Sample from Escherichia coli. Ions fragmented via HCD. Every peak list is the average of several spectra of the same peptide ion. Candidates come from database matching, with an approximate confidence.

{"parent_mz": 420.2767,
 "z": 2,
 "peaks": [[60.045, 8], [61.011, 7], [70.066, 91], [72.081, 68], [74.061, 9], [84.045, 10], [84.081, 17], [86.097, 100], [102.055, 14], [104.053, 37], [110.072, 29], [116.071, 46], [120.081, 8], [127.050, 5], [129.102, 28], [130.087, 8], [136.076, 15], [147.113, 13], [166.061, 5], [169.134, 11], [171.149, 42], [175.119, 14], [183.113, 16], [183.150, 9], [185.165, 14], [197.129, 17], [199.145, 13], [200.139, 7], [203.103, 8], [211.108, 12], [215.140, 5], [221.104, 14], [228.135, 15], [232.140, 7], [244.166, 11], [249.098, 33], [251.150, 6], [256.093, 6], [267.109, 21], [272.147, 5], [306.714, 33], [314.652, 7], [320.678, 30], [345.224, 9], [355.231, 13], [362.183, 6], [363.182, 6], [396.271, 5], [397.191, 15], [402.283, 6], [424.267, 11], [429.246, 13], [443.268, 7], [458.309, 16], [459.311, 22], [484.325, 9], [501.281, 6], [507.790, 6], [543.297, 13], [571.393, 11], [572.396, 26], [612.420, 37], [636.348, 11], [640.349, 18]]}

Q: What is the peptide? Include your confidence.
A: LNPIVRK, fairly high

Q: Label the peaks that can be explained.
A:
| m/z | ion |
|---|---|
| 147.113 | y1 |
| 402.283 | y3 |
| 612.420 | y5 |
| 306.714 | y5²⁺ |
| 228.135 | b2 |
| 129.102 | y1-H2O |
| 130.087 | y1-NH3 |
| 211.108 | b2-NH3 |
| 200.139 | a2 |
| 70.066 | imm. P |
| 72.081 | imm. V |
| 84.081 | imm. K-NH3 |
| 86.097 | imm. L/I |

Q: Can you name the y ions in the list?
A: y1, y3 and y5.

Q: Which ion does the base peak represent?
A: The m/z 86.097 peak is imm. L/I, meaning the immonium ion of leucine or isoleucine.

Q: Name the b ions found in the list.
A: b2.

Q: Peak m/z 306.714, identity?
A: Identity of m/z 306.714: y5²⁺ - the last 5 residues (PIVRK), charge 2+.